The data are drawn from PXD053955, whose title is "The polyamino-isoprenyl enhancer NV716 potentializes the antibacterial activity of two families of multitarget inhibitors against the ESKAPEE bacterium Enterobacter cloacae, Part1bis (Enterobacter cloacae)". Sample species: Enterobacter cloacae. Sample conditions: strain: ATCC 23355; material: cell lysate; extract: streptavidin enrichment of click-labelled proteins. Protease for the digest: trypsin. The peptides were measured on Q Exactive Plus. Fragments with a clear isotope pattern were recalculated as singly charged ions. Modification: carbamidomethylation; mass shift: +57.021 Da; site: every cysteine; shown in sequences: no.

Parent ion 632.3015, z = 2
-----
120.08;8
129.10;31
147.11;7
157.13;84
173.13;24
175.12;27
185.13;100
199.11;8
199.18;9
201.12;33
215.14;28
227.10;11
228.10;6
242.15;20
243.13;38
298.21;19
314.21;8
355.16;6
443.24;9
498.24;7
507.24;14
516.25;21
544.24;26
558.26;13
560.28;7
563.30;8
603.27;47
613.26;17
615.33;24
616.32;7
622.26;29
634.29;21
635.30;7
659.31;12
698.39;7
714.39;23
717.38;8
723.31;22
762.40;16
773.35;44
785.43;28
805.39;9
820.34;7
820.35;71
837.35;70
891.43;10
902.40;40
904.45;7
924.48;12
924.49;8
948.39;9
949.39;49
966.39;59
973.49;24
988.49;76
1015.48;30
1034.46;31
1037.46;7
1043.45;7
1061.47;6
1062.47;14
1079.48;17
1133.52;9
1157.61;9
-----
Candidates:
1) ALLENTDM[Oxidation]NAR (confident)
Mods: oxidation on M8 | Precursor error: -3.2 ppm | Cleavages seen: 7 of 10 | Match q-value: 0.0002 | Order taken from the database: A1-L2, M8-A10
Annotated peaks: 157.13 (a2), 175.12 (y1), 185.13 (b2), 298.21 (b3), 443.24 (y4-CH4SO), 507.24 (y4), 558.26 (y5-CH4SO), 622.26 (y5), 659.31 (y6-CH4SO), 723.31 (y6), 773.35 (y7-CH4SO), 837.35 (y7), 902.40 (y8-CH4SO), 948.39 (y8-H2O), 966.39 (y8), 1015.48 (y9-CH4SO), 1061.47 (y9-H2O), 1079.48 (y9)